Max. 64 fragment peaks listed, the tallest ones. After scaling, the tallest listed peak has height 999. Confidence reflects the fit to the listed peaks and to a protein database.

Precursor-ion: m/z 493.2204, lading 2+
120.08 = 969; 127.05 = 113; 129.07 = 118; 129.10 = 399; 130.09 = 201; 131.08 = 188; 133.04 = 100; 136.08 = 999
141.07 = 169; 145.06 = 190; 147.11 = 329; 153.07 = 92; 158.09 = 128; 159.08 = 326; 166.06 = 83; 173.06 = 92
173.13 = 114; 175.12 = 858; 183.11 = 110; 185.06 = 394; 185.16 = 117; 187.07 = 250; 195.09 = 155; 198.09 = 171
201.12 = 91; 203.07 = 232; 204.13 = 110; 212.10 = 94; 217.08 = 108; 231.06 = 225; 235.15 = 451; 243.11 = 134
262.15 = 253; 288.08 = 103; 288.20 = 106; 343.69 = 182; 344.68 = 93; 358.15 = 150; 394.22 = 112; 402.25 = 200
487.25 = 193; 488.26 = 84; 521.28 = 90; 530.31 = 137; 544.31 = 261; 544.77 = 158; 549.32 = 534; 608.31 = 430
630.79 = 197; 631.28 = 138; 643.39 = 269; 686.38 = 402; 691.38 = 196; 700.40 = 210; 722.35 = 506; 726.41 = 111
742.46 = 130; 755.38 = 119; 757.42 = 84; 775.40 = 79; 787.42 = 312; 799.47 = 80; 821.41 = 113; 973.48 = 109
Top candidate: DDFSM[Oxidation]NIK
How sure: secure, 99%
Mods: oxidation on M5; Theoretical neutral mass: 984.4222 Da; Precursor mass error: +4.1 ppm; Intensity explained: 24%; Bonds covered: 4 of 7; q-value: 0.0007; Observed mass: 984.426 Da; Order not fixed by the main ion series: M5-I7
Ions assigned:
147.11 y1
521.28 y4
608.31 y5
755.38 y6
231.06 b2
129.10 y1-H2O
130.09 y1-NH3
544.31 y5-CH4SO
691.38 y6-CH4SO
203.07 a2
120.08 immonium F

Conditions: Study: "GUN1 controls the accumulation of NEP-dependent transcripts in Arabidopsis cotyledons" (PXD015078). The biological material was derived from Arabidopsis thaliana. Experimental condition: strain: Col-0; genotype: wild type; material: seedlings (cotyledons); treatment: none (no lincomycin); time: 6 days after sowing; extract: soluble protein fraction. Protease: trypsin. Instrument = Q Exactive.